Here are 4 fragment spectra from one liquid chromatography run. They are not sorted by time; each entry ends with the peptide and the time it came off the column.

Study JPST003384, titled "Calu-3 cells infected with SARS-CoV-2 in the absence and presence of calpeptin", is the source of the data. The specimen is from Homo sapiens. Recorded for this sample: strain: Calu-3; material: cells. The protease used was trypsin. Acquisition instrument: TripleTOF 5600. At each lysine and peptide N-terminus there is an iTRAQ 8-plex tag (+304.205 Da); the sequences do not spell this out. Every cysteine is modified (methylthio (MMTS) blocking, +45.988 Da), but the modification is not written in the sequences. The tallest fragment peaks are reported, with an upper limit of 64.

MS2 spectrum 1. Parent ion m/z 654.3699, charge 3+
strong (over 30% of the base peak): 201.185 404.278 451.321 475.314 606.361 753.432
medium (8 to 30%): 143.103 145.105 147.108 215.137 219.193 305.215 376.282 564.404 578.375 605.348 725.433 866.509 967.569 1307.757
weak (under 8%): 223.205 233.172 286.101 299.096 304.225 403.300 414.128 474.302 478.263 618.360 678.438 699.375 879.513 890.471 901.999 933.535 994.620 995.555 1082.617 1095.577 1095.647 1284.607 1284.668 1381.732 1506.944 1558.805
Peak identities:
m/z 451.321: y1 +K
m/z 564.404: y2 +I
m/z 678.438: y3 +N
m/z 879.513: y5 +SN
m/z 1095.577: y7 +TD
m/z 404.278: b1 +V
m/z 475.314: b2 +A
m/z 606.361: b3 +M
m/z 753.432: b4 +F
m/z 866.509: b5 +L
m/z 967.569: b6 +T
m/z 376.282: a1
m/z 578.375: a3
m/z 725.433: a4
m/z 215.137: int(LT)
Match: VAMFLTDSNNIK (prob. 0.99)
Retention time: 51.5 min

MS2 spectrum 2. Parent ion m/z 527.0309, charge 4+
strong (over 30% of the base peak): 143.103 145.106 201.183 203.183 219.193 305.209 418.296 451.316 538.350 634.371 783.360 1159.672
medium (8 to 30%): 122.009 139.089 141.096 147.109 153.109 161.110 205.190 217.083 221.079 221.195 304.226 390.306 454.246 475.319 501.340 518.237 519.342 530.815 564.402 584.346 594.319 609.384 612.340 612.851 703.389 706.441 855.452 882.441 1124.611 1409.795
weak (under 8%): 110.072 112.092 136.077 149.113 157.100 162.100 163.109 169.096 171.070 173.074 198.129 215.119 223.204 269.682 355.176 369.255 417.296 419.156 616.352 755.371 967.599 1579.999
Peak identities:
m/z 451.316: y1 +K
m/z 538.350: y2 +S
m/z 269.682: y2^2+
m/z 609.384: y3 +A
m/z 706.441: y4 +P
m/z 1124.611: y7 +M[+15.9949]RD
m/z 612.340: y8^2+ +V
m/z 418.296: b1 +L
m/z 519.342: b2 +T
m/z 634.371: b3 +D
m/z 783.360: b4 +C
m/z 882.441: b5 +V
m/z 1159.672: y8-64
m/z 501.340: b2-18
m/z 616.352: b3-18
m/z 390.306: a1
m/z 755.371: a4
m/z 518.237: int(VM[+15.9949]RD)
Match: LTDCVVM[+15.9949]RDPASK (prob. 0.99)
Retention time: 39.7 min

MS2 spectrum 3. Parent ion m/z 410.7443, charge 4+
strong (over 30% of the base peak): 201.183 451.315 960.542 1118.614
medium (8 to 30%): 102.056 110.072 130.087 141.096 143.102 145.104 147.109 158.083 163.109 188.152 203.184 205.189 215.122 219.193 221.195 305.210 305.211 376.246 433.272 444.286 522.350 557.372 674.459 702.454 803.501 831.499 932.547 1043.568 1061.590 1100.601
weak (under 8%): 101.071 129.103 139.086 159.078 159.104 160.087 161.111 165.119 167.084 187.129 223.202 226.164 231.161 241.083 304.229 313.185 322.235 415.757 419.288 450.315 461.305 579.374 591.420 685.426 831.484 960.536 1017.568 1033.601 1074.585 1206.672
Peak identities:
m/z 451.315: y1 +K
m/z 226.164: y1^2+
m/z 522.350: y2 +A
m/z 579.374: y3 +G
m/z 461.305: b1 +R
m/z 231.161: b1^2+
m/z 702.454: b3 +LQ
m/z 831.499: b4 +E
m/z 960.542: b5 +E
m/z 1061.590: b6 +T
m/z 1118.614: b7 +G
m/z 557.372: b2-17
m/z 685.426: b3-17
m/z 1043.568: b6-18
m/z 1100.601: b7-18
m/z 674.459: a3
m/z 803.501: a4
m/z 932.547: a5
m/z 1033.601: a6
m/z 101.071: Q immonium
m/z 102.056: E immonium
m/z 305.211: intact tag
Match: RLQEETGAK (prob. 0.99)
Retention time: 24.9 min

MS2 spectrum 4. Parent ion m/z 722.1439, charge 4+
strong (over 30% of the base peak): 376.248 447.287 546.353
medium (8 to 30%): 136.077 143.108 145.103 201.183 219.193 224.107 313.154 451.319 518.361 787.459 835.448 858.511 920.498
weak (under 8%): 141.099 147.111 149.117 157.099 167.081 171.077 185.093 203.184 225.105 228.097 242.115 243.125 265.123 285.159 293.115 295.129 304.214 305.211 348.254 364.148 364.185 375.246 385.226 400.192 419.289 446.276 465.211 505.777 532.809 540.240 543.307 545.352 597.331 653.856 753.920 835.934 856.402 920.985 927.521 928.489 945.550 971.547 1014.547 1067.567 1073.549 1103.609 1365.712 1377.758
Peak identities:
m/z 451.319: y1 +K
m/z 532.809: y6^2+
m/z 597.331: y7^2+ +E
m/z 653.856: y8^2+ +L
m/z 1377.758: y9 +A
m/z 753.920: y10^2+ +E
m/z 835.448: y11^2+ +Y
m/z 920.498: y13^2+ +GI
m/z 1014.547: y15^2+ +ST
m/z 376.248: b1 +A
m/z 447.287: b2 +A
m/z 546.353: b3 +V
m/z 787.459: b6 +PSG
m/z 858.511: b7 +A
m/z 945.550: b8 +S
m/z 1103.609: b10 +TG
m/z 927.521: b8-18
m/z 348.254: a1
m/z 419.289: a2
m/z 518.361: a3
m/z 157.099: int(PS-28)
m/z 167.081: int(PS-18)
m/z 185.093: int(PS)
m/z 242.115: int(PSG)
m/z 293.115: int(YE)
m/z 313.154: int(PSGA)
m/z 136.077: Y immonium
Match: AAVPSGASTGIYEALELRDNDK (prob. 0.99)
Retention time: 46.6 min